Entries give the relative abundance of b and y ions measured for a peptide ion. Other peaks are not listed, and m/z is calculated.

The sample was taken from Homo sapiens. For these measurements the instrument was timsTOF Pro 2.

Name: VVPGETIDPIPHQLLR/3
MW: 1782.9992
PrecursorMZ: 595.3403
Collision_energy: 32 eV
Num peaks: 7
382.232 999 y6^2
401.287 729 y3
763.457 367 y6
793.438 697 y14^2
811.420 610 b8
973.594 481 y8
1088.621 454 y9

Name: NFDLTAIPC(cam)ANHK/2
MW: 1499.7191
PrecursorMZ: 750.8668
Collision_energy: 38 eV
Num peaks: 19
262.119 195 b2
284.172 70 y2
377.146 241 b3
398.215 92 y3
469.252 89 y4
490.230 126 b4
591.277 93 b5
629.282 114 y5
662.314 185 b6
726.335 999 y6
775.398 96 b7
839.419 224 y7
872.451 35 b8
910.456 224 y8
1011.504 262 y9
1103.519 5 b10
1124.588 36 y10
1239.615 76 y11
1354.621 10 b12

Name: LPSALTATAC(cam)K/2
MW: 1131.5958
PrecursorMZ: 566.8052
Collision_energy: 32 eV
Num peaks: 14
298.176 675 b3
307.143 999 y2
369.213 708 b4
378.181 488 y3
479.228 500 y4
482.297 336 b5
550.265 280 y5
651.313 600 y6
654.382 320 b7
764.397 507 y7
826.467 384 b9
835.434 332 y8
922.466 391 y9
1019.519 399 y10